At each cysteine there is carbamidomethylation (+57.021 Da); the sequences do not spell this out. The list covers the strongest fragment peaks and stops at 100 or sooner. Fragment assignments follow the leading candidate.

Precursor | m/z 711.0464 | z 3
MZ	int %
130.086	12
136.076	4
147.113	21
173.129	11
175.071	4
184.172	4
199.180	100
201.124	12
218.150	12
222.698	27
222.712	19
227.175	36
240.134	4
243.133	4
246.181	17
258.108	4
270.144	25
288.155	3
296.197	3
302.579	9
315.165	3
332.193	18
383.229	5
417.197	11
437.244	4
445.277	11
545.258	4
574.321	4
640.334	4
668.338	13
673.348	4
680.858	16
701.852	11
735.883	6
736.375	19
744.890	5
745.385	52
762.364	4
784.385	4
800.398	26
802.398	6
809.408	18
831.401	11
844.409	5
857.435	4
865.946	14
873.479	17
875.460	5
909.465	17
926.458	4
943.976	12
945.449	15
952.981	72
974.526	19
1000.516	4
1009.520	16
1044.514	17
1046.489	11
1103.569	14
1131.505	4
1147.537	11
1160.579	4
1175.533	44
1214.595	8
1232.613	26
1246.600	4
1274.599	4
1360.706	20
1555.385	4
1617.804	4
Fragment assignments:
y1	147.11
y2	218.15
y3	332.19
y4	445.28
y5	574.32
y7	745.39
y8	873.48
y8 2+	437.24
y9	974.53
y10	1103.57
y11	1232.61
y12	1360.71
y12 2+	680.86
y13 2+	744.89
y14	1617.80
y14 2+	809.41
y15 2+	865.95
y16 2+	909.47
y17 2+	952.98
y18 2+	1009.52
y18 3+	673.35
b2	227.18
y1-NH3	130.09
y2-NH3	201.12
y3-NH3	315.17
y11-H2O	1214.60
y13-H2O 2+	735.88
y13-NH3 2+	736.38
y14-H2O 2+	800.40
y15-NH3 2+	857.44
y17-H2O 2+	943.98
y18-H2O 2+	1000.52
b3-H2O	296.20
b4-H2O	383.23
a2	199.18
internal SS	175.07
internal IE	243.13
internal EQ	258.11
internal LSS-H2O	270.14
internal LSS	288.16
internal SSIE	417.20
Sequence: ILSSIEQKEETKGNELNAK
How sure: confident, 99%
Modified residues: none | Chemical formula: C90H155N25O34 | Monoisotopic mass: 2130.1168 Da | Share of listed intensity explained: 71% | Bonds covered: 17 of 18 | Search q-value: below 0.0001 | Protein: 14-3-3-like protein D (KK1_024669, A0A151SEM7) | Species: Cajanus cajan

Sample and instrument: The biological material was derived from Cajanus cajan. Sample conditions: material: leaf. enzyme=trypsin. Instrument used: Q Exactive HF.